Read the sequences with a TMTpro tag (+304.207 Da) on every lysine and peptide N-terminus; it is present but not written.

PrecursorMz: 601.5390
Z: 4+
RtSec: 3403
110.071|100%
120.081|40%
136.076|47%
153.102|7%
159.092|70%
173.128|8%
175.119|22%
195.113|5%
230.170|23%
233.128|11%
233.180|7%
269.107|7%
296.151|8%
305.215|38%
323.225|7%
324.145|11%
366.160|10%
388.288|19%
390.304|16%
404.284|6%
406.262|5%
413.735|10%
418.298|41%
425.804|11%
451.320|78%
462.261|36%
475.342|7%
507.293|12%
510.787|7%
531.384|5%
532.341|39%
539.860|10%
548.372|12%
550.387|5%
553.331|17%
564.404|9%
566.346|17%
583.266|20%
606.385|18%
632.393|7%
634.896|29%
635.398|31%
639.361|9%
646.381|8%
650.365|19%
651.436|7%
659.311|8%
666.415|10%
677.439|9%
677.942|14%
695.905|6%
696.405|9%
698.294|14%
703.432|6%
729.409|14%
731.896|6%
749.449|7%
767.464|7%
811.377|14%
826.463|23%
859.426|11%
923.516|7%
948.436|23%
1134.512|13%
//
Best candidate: LNWGEPMHWHLDMYNR
Confidence: firm
Modifications: only the fixed ones | Share of listed intensity explained: 41% | Bonds covered: 8 of 15 | Source protein: NADH dehydrogenase [ubiquinone] 1 beta subcomplex subunit 8, mitochondrial (NDUFB8, O95169) | Residues: 99-114 | Precursor neutral mass: 2402.127 Da | Order not shown by the fragments: W3-H8, M13-N15
Assignments: y1 +R = 175.119, y4 +MYN = 583.266, y5 +D = 698.294, y6 +L = 811.377, y7 +H = 948.436, y8 +W = 1134.512, b1 +L = 418.298, b2 +N = 532.341, a1 = 390.304, internal-PMH = 366.160, immonium H = 110.071, immonium Y = 136.076, immonium W = 159.092, cleaved tag = 305.215

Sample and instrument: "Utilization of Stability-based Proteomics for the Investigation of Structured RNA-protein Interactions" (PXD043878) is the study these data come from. Origin (species): Homo sapiens. Experimental condition: strain: LNCaP; material: nuclear lysate. Peptides were produced with trypsin as the protease. Fragmentation by HCD; spectra measured on Orbitrap Exploris 480.